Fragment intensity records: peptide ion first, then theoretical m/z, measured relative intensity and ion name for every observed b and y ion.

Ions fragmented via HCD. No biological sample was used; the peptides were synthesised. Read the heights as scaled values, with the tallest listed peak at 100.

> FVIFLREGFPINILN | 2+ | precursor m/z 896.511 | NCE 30
133.061[14] y1+
246.145[25] y2+
247.144[64] b2+
360.228[16] b3+
507.297[8] b4+
555.311[8] b9++
603.837[15] b10++
660.379[4] b11++
683.409[11] y6+
717.401[7] b12++
773.943[9] b13++
776.482[15] b6+
905.524[5] b7+
962.546[23] b8+
1109.614[100] b9+
1172.642[8] y10+
1319.751[18] b11+
1432.795[6] y12+
1433.794[33] b12+
1546.878[9] b13+

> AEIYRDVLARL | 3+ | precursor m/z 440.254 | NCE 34
132.102[2] y1+
201.087[27] b2+
236.666[1] y4++
288.203[2] y2+
314.171[1] b3+
359.240[15] y3+
421.764[5] y7++
472.324[14] y4+
503.296[100] y8++
559.838[72] y9++
571.393[7] y5+
624.359[19] y10++
633.336[1] b5+
686.420[6] y6+
748.362[2] b6+
842.521[1] y7+
847.431[1] b7+
960.515[1] b8+

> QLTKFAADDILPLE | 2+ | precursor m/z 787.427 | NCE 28
148.060[2] y1+
242.150[1] b2+
261.145[8] y2+
343.198[1] b3+
358.197[100] y3+
471.281[8] y4+
495.748[3] b9++
552.290[4] b10++
608.832[2] b11++
618.361[1] b5+
657.359[2] b12++
689.398[2] b6+
699.392[1] y6+
713.901[1] b13++
760.435[1] b7+
875.462[2] b8+
990.489[4] b9+
1103.562[7] y10+
1103.573[7] b10+
1216.657[24] b11+
1313.710[1] b12+
1332.705[1] y12+

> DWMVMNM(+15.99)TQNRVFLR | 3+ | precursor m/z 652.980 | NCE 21
302.114[50] b2+
402.746[1] y6++
433.154[25] b3+
517.299[4] y8++
532.222[11] b4+
590.816[3] y9++
647.838[25] y10++
663.263[2] b5+
713.358[76] y11++
762.892[76] y12++
828.413[100] y13++

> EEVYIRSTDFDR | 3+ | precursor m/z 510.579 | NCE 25
175.119[3] y1+
219.111[1] y3++
259.092[6] b2+
276.624[1] y4++
290.146[1] y2+
327.148[1] y5++
358.161[1] b3+
370.664[1] y6++
437.214[6] y3+
439.224[1] b7++
448.715[31] y7++
505.257[56] y8++
521.224[1] b4+
552.241[6] y4+
586.788[100] y9++
636.323[41] y10++
653.289[1] y5+
700.844[3] y11++
740.321[2] y6+
978.489[1] b8+

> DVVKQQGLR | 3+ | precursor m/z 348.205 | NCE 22
175.119[10] y1+
215.103[13] b2+
288.203[3] y2+
345.224[9] y3+
365.222[32] y6++
414.756[100] y7++
464.290[2] y8++
473.283[9] y4+
601.342[30] y5+

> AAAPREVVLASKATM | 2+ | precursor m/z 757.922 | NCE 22
251.106[5] y2+
450.238[7] y4+
454.272[4] b9++
533.306[5] b11++
537.270[7] y5+
597.354[23] b12++
608.307[11] y6+
632.872[100] b13++
683.396[97] b14++
721.391[5] y7+
794.452[13] b8+
907.536[23] b9+
978.573[32] b10+
1065.605[28] b11+

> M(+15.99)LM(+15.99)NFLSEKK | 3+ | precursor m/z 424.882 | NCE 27
138.108[2] y2++
147.113[10] y1+
246.145[7] y4++
261.127[6] b2+
275.208[23] y2+
302.687[4] y5++
404.250[4] y3+
408.162[5] b3+
433.243[4] y7++
491.282[100] y4+
506.760[17] y8++
522.205[23] b4+
563.302[7] y9++
604.366[28] y5+
669.273[25] b5+
751.435[3] y6+
865.478[3] y7+